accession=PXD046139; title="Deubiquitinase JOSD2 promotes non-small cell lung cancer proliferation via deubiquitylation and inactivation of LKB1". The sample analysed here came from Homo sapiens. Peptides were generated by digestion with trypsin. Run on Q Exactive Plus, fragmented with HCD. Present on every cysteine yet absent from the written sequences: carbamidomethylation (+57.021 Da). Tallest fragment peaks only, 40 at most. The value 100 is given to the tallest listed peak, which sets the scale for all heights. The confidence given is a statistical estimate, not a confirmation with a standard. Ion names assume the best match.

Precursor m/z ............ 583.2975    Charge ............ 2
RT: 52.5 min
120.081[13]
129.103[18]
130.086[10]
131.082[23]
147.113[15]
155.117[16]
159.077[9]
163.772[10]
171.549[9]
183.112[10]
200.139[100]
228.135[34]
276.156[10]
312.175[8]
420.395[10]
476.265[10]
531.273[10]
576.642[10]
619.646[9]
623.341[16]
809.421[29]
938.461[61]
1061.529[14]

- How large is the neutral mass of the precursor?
  The expression (m/z − 1.00728) × 2 evaluates to 1164.580 Da.

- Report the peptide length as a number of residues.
  9 residues long.

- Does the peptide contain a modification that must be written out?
  None to report.

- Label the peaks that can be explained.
  200.139 -> a2, 938.461 -> y7, 228.135 -> b2, 809.421 -> y6, 129.103 -> y1-H2O, 623.341 -> y5, 147.113 -> y1, 120.081 -> immonium F, 276.156 -> y2, 130.086 -> y1-NH3, 312.175 -> y5^2

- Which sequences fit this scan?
  NIEWFSIEK (99%)